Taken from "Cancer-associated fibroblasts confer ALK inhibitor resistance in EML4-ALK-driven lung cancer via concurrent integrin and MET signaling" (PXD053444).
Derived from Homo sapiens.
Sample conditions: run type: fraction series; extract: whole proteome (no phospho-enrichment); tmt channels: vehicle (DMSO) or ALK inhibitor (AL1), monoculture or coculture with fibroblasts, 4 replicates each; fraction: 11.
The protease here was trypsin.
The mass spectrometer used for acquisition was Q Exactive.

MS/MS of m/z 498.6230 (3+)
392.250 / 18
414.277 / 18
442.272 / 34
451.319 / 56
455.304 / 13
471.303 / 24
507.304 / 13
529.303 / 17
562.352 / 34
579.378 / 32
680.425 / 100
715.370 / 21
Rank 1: (tmtpro)-SHGEVTQK(tmtpro) [99%]
Molecular formula: C52[13C]14H110N14[15N]4O20
Theoretical neutral mass: 1492.8495 Da
Bonds covered: 6 of 7
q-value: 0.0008
From protein: Intermembrane lipid transfer protein VPS13A (VPS13A, Q96RL7)
Position in protein: 2465-2472
Neutral mass: 1492.847 Da
Order not fixed by the main ion series: G3-E4
Marked peaks: b1 (392.25); y1 (451.32); b2 (529.30); y2-NH3 (562.35); y2 (579.38); y3 (680.43); b4 (715.37)